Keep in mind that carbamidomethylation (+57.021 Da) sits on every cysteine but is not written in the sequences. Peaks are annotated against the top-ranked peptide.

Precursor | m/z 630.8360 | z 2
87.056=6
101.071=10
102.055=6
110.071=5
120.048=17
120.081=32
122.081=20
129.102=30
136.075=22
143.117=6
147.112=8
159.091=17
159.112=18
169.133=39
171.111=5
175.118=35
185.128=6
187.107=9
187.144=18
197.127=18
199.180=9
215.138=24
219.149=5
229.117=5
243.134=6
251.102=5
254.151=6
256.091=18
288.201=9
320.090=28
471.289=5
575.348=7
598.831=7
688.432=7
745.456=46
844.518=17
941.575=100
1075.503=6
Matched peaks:
  175.118 y1 +R
  288.201 y2 +L
  575.348 y5 +SVT
  688.432 y6 +L
  745.456 y7 +G
  844.518 y8 +V
  941.575 y9 +P
  471.289 y9++
  320.090 b3 +DGM[Oxidation]
  256.091 b3-CH4SO
  598.831 parent-CH4SO++
  254.151 int(PVG)
Peptide candidates:
1. DGM[Oxidation]PVGLSVTLR (0.99)
Modifications: oxidation on M3 | Theoretical neutral mass: 1259.6544 Da | Error: +2.4 ppm | Intensity explained: 45% | Order not fixed by the main ion series: D1-M3, S8-T10

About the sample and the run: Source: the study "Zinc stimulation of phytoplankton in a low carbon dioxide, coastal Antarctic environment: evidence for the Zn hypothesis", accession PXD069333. Experimental condition: organism: marine phytoplankton community (marine metagenome); material: seawater particulate biomass on GFF filter; setting: coastal Antarctic surface ocean, shipboard incubation. Peptides were produced with trypsin as the protease. Mass spectrometer: Orbitrap Fusion.